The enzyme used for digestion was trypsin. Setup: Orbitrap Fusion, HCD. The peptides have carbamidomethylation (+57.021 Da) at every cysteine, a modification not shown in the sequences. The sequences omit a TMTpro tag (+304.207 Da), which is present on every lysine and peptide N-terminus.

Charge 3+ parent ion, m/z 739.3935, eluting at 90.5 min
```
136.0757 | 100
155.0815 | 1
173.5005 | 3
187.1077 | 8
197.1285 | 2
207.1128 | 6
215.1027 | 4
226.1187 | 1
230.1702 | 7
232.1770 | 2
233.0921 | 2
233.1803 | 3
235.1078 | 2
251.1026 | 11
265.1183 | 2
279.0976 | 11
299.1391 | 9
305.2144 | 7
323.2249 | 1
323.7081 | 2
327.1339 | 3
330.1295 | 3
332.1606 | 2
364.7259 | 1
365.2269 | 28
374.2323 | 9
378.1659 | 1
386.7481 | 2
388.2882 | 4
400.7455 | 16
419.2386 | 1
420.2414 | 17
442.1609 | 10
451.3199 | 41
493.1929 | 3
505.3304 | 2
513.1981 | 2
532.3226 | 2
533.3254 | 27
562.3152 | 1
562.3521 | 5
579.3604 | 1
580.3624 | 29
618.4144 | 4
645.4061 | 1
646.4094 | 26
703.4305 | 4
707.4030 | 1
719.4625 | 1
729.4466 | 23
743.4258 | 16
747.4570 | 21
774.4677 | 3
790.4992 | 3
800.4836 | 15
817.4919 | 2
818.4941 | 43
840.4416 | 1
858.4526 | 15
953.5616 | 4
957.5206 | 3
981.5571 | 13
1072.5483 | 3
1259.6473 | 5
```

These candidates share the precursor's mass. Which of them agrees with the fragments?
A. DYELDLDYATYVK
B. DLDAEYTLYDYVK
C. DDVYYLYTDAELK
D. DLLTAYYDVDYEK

Select D (DLLTAYYDVDYEK).

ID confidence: confident
Interpreted peaks: imm Y (136.0757) | int(DV-CO) (187.1077) | int(AY-CO) (207.1128) | int(DV) (215.1027) | int(AY) (235.1078) | int(YD-CO) (251.1026) | int(YD) (279.0976) | int(YY-CO) (299.1391) | tag ion (305.2144) | int(YY) (327.1339) | int(DVD) (330.1295) | int(YDV) (378.1659) | b(1) (420.2414) | int(YYD) (442.1609) | y(1) (451.3199) | int(YDVD) (493.1929) | a(2) (505.3304) | int(AYYD) (513.1981) | b(2) (533.3254) | y(2)-H2O (562.3521) | y(2) (580.3624) | a(3) (618.4144) | b(3) (646.4094) | a(4) (719.4625) | b(4)-H2O (729.4466) | y(3) (743.4258) | b(4) (747.4570) | a(5) (790.4992) | b(5)-H2O (800.4836) | b(5) (818.4941) | y(4)-H2O (840.4416) | y(4) (858.4526) | a(6) (953.5616) | y(5) (957.5206) | b(6) (981.5571) | y(6) (1072.5483) | b(8) (1259.6473)